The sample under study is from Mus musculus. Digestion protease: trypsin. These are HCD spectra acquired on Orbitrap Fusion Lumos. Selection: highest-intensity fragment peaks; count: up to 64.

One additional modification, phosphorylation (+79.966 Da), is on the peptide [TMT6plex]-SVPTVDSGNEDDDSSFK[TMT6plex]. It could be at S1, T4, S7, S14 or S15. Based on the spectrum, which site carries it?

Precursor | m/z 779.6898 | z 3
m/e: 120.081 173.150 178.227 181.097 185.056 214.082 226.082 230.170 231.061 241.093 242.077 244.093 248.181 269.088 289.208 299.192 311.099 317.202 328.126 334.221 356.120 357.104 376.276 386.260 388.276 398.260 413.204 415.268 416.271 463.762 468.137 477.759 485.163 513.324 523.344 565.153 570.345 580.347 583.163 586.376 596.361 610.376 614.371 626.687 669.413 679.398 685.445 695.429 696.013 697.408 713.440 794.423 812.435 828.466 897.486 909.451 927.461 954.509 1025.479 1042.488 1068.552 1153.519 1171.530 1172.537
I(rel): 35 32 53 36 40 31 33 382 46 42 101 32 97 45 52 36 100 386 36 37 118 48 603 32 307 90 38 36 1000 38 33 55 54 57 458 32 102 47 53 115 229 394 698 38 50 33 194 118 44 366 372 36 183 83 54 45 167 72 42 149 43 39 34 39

S7 is the site: [TMT6plex]-SVPTVDS[Phospho]GNEDDDSSFK[TMT6plex]. The signal assigned to b4 at 614.371, b5 at 713.440 and b6 at 828.466 is compatible with S7 and not with T4. Modification at S7 explains b1 at 317.202, b2 at 416.271 and b4 at 614.371; modification at S1 does not. It is S7, and not S14, that fits y4 at 697.408, y5 at 812.435 and y6 at 927.461.

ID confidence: confident
Annotation: 416.271 -> b2, 614.371 -> b4, 376.276 -> y1, 523.344 -> y2, 610.376 -> y3, 317.202 -> b1, 230.170 -> tag ion, 713.440 -> b5, 697.408 -> y4, 388.276 -> a2, 596.361 -> b4-H2O, 685.445 -> a5, 812.435 -> y5, 927.461 -> y6, 1042.488 -> y7, 695.429 -> b5-H2O, 586.376 -> a4, 398.260 -> b2-H2O, 828.466 -> b6, 954.509 -> b8-H3PO4, 513.324 -> b3, 897.486 -> b7-H3PO4, 289.208 -> a1, 231.061 -> int DD, 909.451 -> y6-H2O, 1068.552 -> b9-H3PO4, 1153.519 -> y8-H2O, 1172.537 -> y8 13C, 413.204 -> int PTVD, 794.423 -> y5-H2O, 120.081 -> F immonium, 1171.530 -> y8, 679.398 -> y4-H2O, 226.082 -> int NE-H2O, 244.093 -> int NE